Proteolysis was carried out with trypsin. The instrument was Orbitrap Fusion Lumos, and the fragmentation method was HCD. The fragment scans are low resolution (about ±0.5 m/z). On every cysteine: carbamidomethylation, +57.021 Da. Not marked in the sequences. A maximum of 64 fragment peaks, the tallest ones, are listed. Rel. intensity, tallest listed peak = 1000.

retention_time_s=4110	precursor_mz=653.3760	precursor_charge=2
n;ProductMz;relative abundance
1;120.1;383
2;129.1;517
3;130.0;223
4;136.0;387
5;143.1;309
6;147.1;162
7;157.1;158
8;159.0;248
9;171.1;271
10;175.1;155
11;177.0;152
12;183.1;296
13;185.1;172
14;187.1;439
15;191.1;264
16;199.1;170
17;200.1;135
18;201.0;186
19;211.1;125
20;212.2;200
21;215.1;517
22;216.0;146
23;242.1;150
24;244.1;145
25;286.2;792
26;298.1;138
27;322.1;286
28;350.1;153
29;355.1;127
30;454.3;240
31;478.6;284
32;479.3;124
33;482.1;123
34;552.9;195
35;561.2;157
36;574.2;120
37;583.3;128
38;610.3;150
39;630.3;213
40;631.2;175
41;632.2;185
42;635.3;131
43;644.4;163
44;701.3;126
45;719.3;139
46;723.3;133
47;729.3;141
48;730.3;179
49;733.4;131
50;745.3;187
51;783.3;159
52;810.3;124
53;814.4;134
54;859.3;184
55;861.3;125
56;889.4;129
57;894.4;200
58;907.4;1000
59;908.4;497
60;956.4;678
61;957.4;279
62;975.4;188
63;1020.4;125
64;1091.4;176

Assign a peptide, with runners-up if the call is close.
TLAIPSIGTGTFK
Est. probability: 99%

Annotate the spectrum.
y9 907.4 | b3 286.2 | y1-H2O 129.1 | b2 215.1 | y9 13C 908.4 | a2 187.1 | immonium F 120.1 | y9^2+ 454.3 | y11 1091.4 | precursor-H2O^2+ 644.4 | y1 147.1 | y6 610.3 | y7 723.3 | b6 583.3 | y10 1020.4 | y8 810.3

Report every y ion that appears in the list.
y1, y6, y7, y8, y9, y10 and y11.